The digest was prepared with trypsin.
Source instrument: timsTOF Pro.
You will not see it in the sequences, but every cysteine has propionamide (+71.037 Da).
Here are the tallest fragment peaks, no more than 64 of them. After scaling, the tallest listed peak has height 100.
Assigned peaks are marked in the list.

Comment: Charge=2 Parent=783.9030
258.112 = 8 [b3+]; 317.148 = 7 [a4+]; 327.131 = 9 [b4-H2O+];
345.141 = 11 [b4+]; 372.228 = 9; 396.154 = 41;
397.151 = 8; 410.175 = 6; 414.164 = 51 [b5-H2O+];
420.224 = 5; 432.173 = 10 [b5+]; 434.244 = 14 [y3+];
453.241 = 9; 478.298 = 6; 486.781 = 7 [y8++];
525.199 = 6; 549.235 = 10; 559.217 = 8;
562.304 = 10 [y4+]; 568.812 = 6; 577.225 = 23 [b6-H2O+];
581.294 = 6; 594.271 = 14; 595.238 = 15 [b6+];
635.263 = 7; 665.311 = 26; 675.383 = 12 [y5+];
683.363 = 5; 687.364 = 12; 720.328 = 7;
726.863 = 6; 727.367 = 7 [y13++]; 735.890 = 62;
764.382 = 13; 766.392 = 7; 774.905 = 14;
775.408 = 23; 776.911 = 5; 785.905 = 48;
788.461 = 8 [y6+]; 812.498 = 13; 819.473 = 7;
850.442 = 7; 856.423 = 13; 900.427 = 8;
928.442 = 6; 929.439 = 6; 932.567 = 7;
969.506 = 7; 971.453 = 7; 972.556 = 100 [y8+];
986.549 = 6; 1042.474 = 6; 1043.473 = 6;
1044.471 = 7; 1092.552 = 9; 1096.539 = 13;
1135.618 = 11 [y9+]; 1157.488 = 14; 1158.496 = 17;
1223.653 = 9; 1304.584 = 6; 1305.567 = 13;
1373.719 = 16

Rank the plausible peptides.
[+26.0157]-SSGSSYPSLLQCLK
Confidence in the match: 85%

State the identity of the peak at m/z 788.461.
m/z 788.461 represents y6+, namely the last 6 residues (LLQCLK), charge 1+.

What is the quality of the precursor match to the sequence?
The error is +9.9 ppm, given a calculated m/z of 783.8952.

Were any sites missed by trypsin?
None.